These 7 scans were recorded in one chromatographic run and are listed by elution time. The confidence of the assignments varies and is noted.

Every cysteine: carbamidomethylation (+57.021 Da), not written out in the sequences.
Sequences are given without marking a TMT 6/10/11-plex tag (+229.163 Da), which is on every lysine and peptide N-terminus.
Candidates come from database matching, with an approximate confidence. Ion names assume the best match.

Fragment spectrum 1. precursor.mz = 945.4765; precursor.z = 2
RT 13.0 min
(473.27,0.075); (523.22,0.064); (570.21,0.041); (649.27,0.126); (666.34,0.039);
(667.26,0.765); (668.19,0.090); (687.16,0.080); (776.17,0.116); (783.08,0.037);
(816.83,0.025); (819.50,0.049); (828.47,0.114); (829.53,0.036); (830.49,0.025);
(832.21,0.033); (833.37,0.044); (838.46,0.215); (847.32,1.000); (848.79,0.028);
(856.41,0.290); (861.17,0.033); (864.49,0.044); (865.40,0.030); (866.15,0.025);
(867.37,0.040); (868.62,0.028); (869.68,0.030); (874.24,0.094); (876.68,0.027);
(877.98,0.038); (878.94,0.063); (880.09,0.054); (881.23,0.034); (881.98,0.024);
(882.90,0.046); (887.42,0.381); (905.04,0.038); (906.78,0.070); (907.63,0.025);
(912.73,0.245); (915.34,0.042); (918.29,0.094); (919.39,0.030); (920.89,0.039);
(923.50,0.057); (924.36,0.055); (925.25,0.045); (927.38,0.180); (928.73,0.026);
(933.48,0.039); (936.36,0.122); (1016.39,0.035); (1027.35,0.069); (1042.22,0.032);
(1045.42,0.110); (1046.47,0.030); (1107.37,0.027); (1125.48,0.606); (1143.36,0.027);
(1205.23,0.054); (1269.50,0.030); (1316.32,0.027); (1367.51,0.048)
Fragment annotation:
mz,ion
473.27,y2
523.22,b2
570.21,y3
649.27,y4-H2O
667.26,y4
668.19,y4 iso1
776.17,b5-H3PO4
856.41,b5-H2O
874.24,b5
918.29,y7-H3PO4
936.36,parent-H2O^2+
1016.39,y7
1125.48,b8-H3PO4
1269.50,y10-H3PO4
1367.51,y10
Matches: {"HRPSS(ph)PAT(ph)PPPK": "moderate", "HRPS(ph)SPAT(ph)PPPK": "very low"}
Observed mass: 1888.938 Da

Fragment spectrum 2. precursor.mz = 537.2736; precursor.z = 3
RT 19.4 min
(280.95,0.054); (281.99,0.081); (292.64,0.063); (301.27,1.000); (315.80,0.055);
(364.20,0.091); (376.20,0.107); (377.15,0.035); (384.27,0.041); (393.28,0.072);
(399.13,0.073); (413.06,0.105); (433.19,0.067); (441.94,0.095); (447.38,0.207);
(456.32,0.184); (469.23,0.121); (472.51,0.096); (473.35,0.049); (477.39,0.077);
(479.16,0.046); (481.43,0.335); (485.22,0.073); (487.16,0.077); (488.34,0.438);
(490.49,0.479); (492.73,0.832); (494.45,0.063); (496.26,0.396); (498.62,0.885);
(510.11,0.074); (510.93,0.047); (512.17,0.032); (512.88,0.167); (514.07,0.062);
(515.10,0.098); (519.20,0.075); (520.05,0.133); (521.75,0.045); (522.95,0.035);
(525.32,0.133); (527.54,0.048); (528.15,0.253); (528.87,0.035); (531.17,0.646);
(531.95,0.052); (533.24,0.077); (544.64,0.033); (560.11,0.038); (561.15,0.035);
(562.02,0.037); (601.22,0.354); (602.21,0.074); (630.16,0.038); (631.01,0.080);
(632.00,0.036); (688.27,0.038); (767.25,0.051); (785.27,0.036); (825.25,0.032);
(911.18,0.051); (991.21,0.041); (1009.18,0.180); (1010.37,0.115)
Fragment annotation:
mz,ion
301.27,y3^2+
364.20,b5-H3PO4^2+
376.20,y1
393.28,y5^2+
413.06,b5^2+ or b6-H3PO4^2+
441.94,y6^2+
456.32,b7-H3PO4^2+
490.49,y7^2+
496.26,b7-H2O^2+
531.17,parent-H2O^3+
533.24,b3-H3PO4
601.22,y3
602.21,y3 iso1
630.16,b4-H3PO4
631.01,b3
632.00,b3 iso1
688.27,y4
785.27,y5
825.25,b5
1009.18,b7
1010.37,b7 iso1
Matches: {"M(ox)SS(ph)PPPSPQK": "moderate", "M(ox)S(ph)SPPPSPQK": "very low"}
Observed mass: 1608.799 Da

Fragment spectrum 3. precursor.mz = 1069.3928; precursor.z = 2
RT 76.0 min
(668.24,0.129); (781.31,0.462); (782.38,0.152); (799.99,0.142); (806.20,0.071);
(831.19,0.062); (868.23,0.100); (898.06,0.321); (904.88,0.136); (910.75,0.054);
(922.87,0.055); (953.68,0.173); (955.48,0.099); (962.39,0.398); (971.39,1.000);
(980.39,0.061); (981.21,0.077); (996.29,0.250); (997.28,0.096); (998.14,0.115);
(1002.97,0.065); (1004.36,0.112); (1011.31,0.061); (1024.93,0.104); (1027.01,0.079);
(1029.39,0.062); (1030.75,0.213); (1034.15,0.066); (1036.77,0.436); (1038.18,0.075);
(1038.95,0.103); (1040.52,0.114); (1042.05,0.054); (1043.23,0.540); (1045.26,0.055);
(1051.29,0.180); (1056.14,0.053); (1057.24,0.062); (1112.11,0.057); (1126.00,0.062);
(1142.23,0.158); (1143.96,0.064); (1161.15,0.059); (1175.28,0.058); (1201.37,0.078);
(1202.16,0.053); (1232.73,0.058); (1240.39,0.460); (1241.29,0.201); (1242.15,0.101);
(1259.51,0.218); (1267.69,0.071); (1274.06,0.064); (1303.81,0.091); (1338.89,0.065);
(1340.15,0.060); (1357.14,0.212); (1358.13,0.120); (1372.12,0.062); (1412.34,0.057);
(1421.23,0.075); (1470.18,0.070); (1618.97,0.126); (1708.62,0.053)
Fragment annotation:
mz,ion
668.24,b3
781.31,b4
782.38,b4 iso1
799.99,y7-H3PO4
868.23,b5
898.06,y7
996.29,b6
997.28,b6 iso1
1027.01,y8
1142.23,y9
1240.39,b8
1241.29,b8 iso1
1340.15,y11-NH3
1357.14,y11
1358.13,y11 iso1
1470.18,y12
1708.62,b12
Matches: {"YFQISQDEDGS(ph)ES(ph)ED": "very high"}
Modified residues: phosphorylation on S11 and phosphorylation on S13
Molecular formula: C80[13C]4H123N18[15N]O42P2
Calculated monoisotopic mass: 2136.7653 Da
Mass error: +2.7 ppm
Matched intensity: 34%
Backbone bonds with an ion: 7 of 14
Observed mass: 2136.771 Da

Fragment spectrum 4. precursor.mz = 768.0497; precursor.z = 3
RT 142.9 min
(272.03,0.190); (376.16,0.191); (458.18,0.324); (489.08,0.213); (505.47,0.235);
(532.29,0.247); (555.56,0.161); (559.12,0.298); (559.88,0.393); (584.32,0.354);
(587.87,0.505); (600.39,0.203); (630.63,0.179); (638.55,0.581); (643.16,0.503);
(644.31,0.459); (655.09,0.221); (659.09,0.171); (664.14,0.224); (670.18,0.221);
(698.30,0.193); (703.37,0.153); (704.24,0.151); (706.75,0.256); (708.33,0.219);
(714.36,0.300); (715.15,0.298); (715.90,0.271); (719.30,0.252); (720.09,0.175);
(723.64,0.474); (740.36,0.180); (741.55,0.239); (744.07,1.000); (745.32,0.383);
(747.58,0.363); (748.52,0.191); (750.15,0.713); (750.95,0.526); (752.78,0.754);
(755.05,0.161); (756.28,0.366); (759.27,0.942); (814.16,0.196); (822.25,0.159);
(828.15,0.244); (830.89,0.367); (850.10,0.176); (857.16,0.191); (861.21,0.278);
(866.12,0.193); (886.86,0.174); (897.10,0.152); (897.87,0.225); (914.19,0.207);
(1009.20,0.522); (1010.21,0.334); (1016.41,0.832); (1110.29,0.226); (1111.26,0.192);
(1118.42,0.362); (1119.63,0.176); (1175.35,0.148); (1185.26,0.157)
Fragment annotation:
mz,ion
272.03,y2
458.18,y3
559.12,y9^2+
584.32,b9-H2O^2+
587.87,y10^2+
638.55,y11^2+
643.16,y5
670.18,a4
698.30,b4
714.36,b11-H2O^2+
723.64,b11^2+
744.07,y6
745.32,y13^2+
830.89,b13^2+
857.16,y7
914.19,b6
1016.41,b16^2+
1185.26,b9
Matches: {"TS(ph)SLDTITGPYLTGQWPR": "low", "TSS(ph)LDTITGPYLTGQWPR": "low", "T(ph)SSLDTITGPYLTGQWPR": "very low", "TSSLDT(ph)ITGPYLTGQWPR": "very low"}
Observed mass: 2301.127 Da

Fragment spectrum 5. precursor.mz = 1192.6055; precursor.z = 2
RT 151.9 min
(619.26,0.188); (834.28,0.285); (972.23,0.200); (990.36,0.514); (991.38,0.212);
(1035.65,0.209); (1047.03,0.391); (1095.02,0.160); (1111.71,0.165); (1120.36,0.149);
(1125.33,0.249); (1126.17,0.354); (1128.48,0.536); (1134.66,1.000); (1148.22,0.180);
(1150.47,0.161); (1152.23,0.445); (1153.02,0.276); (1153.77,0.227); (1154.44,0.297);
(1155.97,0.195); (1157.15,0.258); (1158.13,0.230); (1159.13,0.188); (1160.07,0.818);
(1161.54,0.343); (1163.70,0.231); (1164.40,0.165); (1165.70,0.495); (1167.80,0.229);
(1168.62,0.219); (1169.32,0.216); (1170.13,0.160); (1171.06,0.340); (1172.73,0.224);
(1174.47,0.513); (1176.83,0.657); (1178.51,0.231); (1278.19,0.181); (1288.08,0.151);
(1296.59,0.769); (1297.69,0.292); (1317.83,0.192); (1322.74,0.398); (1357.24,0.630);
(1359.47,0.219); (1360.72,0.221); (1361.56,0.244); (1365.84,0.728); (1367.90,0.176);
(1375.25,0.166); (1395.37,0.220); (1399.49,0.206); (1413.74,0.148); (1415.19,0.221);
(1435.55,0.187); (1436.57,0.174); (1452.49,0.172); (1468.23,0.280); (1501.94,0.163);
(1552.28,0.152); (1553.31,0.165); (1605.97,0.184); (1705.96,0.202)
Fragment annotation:
mz,ion
619.26,b3
834.28,b5
990.36,b7-H3PO4
991.38,b7-H3PO4 iso1
1128.48,y10
1296.59,y12
1297.69,y12 iso1
Matches: {"YLLSQSS(ph)PAPLTAAEEELR": "low", "YLLSQS(ph)SPAPLTAAEEELR": "very low", "YLLS(ph)QSSPAPLTAAEEELR": "very low"}
Observed mass: 2383.196 Da

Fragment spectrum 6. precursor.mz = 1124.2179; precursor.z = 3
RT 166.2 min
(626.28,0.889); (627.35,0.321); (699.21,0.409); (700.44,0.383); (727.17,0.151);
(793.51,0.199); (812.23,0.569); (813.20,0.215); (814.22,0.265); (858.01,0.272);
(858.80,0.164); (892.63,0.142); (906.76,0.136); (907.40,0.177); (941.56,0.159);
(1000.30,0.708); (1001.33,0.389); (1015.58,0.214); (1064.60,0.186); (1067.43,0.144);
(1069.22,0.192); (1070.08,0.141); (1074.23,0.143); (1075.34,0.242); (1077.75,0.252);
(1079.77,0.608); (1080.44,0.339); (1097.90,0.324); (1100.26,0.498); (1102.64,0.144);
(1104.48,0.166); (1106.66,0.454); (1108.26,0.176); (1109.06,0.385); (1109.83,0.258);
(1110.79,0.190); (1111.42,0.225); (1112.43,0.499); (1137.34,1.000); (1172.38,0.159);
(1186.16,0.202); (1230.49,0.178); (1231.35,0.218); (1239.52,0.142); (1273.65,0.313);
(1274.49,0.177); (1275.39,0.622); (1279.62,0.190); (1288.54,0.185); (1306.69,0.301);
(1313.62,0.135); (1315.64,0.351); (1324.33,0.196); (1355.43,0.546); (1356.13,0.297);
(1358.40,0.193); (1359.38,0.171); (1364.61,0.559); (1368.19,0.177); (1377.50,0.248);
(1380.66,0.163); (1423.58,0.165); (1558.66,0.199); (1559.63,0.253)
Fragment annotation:
mz,ion
626.28,y6
627.35,y6 iso1
699.21,b5
727.17,y7
793.51,b13-H3PO4^2+
812.23,b6
813.20,b6 iso1
814.22,y8
858.01,b14-H3PO4^2+
906.76,b14^2+
1000.30,y9
1001.33,y9 iso1
1079.77,b18-H3PO4^2+
1137.34,b19-H3PO4^2+
1186.16,b19^2+
1231.35,y21^2+
1273.65,b10 or b21-H3PO4^2+
1313.62,b21-H2O^2+ or b11-NH3
1358.40,y12
1359.38,y12 iso1
1558.66,y14
Matches: {"ELAGVLPQVHGS(ph)WESLNEDWSTPPASVR": "very high"}
Modified residues: phosphorylation on S12
Molecular formula: C144[13C]4H226N38[15N]O49P
Calculated monoisotopic mass: 3369.6234 Da
Mass error: +2.5 ppm
Matched intensity: 41%
Backbone bonds with an ion: 9 of 27
Observed mass: 3369.632 Da

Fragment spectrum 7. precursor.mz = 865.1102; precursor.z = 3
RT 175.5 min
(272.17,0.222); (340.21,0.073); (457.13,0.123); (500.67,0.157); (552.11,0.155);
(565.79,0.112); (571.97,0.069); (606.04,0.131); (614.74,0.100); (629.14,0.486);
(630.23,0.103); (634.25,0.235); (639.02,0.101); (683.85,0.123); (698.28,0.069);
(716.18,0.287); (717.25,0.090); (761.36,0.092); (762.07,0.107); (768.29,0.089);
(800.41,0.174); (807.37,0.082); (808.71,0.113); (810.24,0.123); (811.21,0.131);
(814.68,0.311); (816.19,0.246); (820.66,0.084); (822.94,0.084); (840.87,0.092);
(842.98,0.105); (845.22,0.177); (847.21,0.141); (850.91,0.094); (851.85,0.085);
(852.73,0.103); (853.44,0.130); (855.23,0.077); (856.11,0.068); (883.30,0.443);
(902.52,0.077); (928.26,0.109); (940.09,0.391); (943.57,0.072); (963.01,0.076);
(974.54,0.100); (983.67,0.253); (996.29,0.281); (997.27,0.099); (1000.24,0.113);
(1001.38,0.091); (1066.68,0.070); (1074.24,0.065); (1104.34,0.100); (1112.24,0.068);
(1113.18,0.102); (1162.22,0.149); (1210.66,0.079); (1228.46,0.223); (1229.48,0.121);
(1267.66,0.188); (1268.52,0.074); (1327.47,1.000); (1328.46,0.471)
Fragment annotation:
mz,ion
272.17,y2
457.13,y4
634.25,y12^2+
683.85,y13^2+
716.18,b4
717.25,b4 iso1
768.29,b12-H2O^2+
810.24,y8-H2O
811.21,y8-NH3
883.30,b14^2+
940.09,b15^2+
963.01,b17-H3PO4^2+
974.54,b16-H2O^2+
983.67,b16^2+
1000.24,b7
1001.38,b7 iso1
1228.46,b9
1327.47,b10
1328.46,b10 iso1
Matches: {"TAS(ph)FGNILDVPEIVISGNGQPR": "low", "T(ph)ASFGNILDVPEIVISGNGQPR": "low"}
Observed mass: 2592.309 Da

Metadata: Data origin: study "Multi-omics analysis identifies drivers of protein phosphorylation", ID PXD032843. Source organism: Mus musculus. The peptides come from proteins digested with trypsin. The peptide ions were fragmented by CID. Low-resolution MS/MS; allow 0.5 m/z on fragment masses.